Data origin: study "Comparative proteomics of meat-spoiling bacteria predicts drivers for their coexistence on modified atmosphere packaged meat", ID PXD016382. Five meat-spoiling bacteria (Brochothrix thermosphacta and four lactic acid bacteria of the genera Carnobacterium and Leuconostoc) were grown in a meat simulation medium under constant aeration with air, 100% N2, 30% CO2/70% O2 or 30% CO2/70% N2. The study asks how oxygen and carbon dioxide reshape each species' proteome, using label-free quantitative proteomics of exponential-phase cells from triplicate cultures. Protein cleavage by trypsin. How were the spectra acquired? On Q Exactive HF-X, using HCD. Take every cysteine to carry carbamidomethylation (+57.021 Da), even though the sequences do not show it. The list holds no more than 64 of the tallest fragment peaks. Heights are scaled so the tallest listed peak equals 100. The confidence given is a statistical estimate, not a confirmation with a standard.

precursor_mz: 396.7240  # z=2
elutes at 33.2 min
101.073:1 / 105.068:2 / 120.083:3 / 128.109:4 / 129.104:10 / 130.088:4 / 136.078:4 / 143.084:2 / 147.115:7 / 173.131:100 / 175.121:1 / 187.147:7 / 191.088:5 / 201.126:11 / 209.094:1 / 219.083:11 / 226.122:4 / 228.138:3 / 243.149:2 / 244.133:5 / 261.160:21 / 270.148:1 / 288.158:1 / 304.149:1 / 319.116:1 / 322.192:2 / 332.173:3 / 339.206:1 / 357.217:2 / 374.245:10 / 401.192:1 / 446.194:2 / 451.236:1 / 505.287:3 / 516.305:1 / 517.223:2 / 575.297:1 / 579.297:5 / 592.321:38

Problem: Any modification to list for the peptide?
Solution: Modifications to report: none.

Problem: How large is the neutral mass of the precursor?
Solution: It is 791.433 Da, since (m/z − 1.00728) × 2 gives that value.

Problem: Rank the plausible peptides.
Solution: SISMINK
Probability: 99%
Also possible: -

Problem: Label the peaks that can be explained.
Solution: 147.12 -> y1; 261.16 -> y2; 374.25 -> y3; 505.29 -> y4; 592.32 -> y5; 201.13 -> b2; 288.16 -> b3; 129.10 -> y1-H2O; 130.09 -> y1-NH3; 243.15 -> y2-H2O; 244.13 -> y2-NH3; 357.22 -> y3-NH3; 575.30 -> y5-NH3; 270.15 -> b3-H2O; 401.19 -> b4-H2O; 173.13 -> a2; 191.09 -> int(SM-CO); 219.08 -> int(SM); 228.14 -> int(IN)

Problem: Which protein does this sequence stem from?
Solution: Methionine--tRNA ligase (metS, A0A1D2KGM5, Brochothrix thermosphacta), residues 374 to 380.

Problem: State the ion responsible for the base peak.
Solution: m/z 173.131 is due to a2, that is, the first 2 residues (SI), charge 1+, minus CO.